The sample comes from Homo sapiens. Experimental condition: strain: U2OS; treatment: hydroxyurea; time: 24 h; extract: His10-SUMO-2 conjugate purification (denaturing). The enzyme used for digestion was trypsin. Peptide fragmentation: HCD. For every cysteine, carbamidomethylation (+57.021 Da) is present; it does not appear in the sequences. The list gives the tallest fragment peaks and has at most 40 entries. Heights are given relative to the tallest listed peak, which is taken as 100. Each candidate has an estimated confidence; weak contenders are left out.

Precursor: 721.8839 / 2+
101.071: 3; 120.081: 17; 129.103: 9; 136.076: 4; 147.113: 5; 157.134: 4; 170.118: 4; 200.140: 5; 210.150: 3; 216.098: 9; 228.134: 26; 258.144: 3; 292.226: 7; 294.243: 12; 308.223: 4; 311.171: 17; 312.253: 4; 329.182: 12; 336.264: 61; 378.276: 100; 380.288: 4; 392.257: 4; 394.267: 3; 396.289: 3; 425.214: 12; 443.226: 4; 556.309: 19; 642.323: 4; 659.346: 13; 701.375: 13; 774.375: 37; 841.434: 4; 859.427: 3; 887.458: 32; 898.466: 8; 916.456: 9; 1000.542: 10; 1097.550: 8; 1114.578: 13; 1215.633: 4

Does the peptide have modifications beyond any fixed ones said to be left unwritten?
Yes, this peptide carries carbamylation on the N-terminus.

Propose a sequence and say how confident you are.
[+43.0058]-ALTNLIDQQQQK, high, 99%

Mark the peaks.
- 147.113: y1 +K
- 659.346: y5
- 774.375: y6 +D
- 887.458: y7 +I
- 1000.542: y8 +L
- 1114.578: y9 +N
- 1215.633: y10 +T
- 228.134: b2 +[+43.0058]-AL
- 329.182: b3 +T
- 443.226: b4 +N
- 556.309: b5 +L
- 129.103: y1-H2O
- 258.144: y2-NH3
- 642.323: y5-NH3
- 1097.550: y9-NH3
- 311.171: b3-H2O
- 425.214: b4-H2O
- 200.140: a2
- 216.098: int TN
- 101.071: Imm-Q

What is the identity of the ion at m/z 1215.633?
m/z 1215.633 is identified as y10, representing the last 10 residues (TNLIDQQQQK), charge 1+.

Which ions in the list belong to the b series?
b2, b3, b4 and b5.

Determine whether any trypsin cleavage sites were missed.
No, none.

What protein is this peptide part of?
Class E basic helix-loop-helix protein 40 (BHLHE40, O14503), residues 106 to 117.